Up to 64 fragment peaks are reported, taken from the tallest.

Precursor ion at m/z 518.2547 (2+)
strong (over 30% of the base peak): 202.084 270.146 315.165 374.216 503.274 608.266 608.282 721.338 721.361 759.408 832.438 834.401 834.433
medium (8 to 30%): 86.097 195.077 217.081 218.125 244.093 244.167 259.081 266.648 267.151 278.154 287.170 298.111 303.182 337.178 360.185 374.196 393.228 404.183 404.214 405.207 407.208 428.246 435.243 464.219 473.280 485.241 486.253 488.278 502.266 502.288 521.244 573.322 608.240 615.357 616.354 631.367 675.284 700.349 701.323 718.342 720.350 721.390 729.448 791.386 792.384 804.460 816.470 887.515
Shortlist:
1. SNILSNEMK [0.98]
Mods: none
Error: -11.4 ppm
Matched intensity: 29%
From protein: Structural maintenance of chromosomes protein 4 (SMC4, Q9NTJ3)
Peak annotations: 86.097: immonium L/I, 202.084: b2, 278.154: y2, 287.170: a3, 315.165: b3, 428.246: b4, 521.244: y4, 608.266: y5, 721.361: y6, 834.433: y7

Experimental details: Source species: Homo sapiens. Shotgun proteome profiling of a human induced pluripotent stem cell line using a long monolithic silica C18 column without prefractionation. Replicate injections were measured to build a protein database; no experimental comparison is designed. Tryptic peptides from 4 µg cell lysate, injected onto 2 m monolithic silica C18 capillary column (100 µm i.d.), 8 h gradient at 500 nL/min, TripleTOF 5600. Conditions of this sample: material: induced pluripotent stem cells; strain: 32R1-P32. Enzymatic digestion was performed using trypsin. MS/MS acquired on TripleTOF 5600.